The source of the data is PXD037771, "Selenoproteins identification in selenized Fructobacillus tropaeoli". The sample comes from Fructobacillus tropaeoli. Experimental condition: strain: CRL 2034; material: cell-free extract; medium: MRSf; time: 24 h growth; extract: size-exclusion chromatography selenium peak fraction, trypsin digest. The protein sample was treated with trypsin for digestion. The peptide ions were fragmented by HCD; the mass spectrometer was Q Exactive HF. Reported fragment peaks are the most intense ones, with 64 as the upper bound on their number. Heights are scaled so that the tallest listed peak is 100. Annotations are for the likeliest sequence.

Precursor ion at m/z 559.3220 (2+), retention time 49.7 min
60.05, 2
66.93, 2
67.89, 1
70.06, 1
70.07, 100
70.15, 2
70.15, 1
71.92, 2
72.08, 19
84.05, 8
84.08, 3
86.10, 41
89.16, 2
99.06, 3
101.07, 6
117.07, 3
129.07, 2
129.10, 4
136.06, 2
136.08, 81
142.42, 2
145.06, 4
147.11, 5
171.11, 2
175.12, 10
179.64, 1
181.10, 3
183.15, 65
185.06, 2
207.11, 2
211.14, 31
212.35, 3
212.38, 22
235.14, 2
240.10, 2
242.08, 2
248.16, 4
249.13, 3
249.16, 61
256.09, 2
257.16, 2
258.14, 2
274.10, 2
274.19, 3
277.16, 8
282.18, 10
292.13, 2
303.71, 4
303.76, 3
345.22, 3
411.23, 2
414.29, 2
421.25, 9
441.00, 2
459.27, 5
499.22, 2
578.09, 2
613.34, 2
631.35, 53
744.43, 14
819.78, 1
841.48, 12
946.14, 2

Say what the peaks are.
70.07: imm P, 72.08: imm V, 86.10: imm L/I, 136.08: imm Y, 171.11: AV internal, 175.12: y1, 183.15: IP-CO internal, 211.14: IP internal, 249.16: a2, 257.16: y2-NH3, 274.19: y2, 277.16: b2, 282.18: PLA internal, 345.22: y3, 421.25: y8 2+, 459.27: y4, 613.34: y6-H2O, 631.35: y6, 744.43: y7, 841.48: y8

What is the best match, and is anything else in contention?
1) YIPLATNAVR - secure, 99%